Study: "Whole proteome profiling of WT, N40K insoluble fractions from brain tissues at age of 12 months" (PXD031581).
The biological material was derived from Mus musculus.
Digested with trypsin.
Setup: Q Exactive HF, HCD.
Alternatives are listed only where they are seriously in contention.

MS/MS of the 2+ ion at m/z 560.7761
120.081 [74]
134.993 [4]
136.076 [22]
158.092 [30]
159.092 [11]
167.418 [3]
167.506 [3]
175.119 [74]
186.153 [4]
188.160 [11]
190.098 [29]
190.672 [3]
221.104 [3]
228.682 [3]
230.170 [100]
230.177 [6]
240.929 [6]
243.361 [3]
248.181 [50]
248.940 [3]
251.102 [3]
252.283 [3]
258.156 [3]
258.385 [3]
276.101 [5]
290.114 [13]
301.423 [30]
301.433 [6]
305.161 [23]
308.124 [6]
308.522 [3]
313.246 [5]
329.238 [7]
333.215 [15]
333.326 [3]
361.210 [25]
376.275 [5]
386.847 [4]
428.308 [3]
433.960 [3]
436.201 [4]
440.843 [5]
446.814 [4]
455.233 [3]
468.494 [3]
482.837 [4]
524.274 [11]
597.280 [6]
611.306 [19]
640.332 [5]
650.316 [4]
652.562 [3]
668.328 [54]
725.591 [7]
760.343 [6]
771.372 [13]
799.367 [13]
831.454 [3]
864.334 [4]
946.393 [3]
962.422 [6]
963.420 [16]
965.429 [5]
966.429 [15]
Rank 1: (+229.16)-MYSGMFR (confidence 99%)
Formula: C47[13C]4H78N11[15N]O12S2; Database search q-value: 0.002; Protein: Alsin (Als2, Q920R0); Taxon: Mus musculus; Measured neutral mass: 1119.538 Da; Residues whose order the peaks leave open: none
What each peak is: 230.17 [tag ion], 175.12 [y1], 120.08 [F immonium], 668.33 [b4], 158.09 [y1-NH3], 361.21 [b1], 305.16 [y2-NH3], 136.08 [Y immonium], 611.31 [b3], 333.22 [a1], 799.37 [b5], 290.11 [YSG-H2O internal], 771.37 [a5], 524.27 [b2], 308.12 [YSG internal], 597.28 [y5], 760.34 [y6], 640.33 [a4], 276.10 [SGM internal], 436.20 [y3-NH3], 650.32 [b4-H2O], 251.10 [YS internal]